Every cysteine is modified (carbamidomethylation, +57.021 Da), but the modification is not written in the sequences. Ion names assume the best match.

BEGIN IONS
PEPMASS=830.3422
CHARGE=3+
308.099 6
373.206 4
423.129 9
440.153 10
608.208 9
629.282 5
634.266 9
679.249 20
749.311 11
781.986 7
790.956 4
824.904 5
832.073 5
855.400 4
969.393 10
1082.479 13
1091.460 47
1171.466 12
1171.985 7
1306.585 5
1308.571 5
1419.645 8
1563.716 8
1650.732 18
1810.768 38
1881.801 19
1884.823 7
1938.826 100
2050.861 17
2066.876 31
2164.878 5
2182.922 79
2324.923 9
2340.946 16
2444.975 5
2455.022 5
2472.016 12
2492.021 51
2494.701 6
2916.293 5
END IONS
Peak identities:
373.206 y3 +PEK
749.311 y6 +DCT
969.393 y8 +GY
1082.479 y9 +L
1419.645 y12 +LSH
1563.716 y14 +GS
1650.732 y15 +S
1810.768 y16 +C
1881.801 y17 +A
1938.826 y18 +G
2066.876 y19 +Q
1091.460 y20²⁺ +D
1171.466 y21²⁺ +C
423.129 b3 +FCD
608.208 b5 +QG
679.249 b6 +A
2164.878 y20-NH3
Proposed sequence: FCDQGACSGSLSHLGYDCTPEK
Match confidence: secure
Not ruled out: none in contention
Calculated mass: 2488.0093 Da
Error: -1.8 ppm
Protein: A disintegrin and metallopeptidase domain 6B (Adam6b, Q6IMH7)

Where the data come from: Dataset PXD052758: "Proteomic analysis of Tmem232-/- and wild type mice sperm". Organism(s): Mus musculus. Protease for the digest: trypsin. MS/MS acquired on timsTOF Pro. Fragment m/z values are singly charged equivalents where a charge could be assigned, and as recorded otherwise.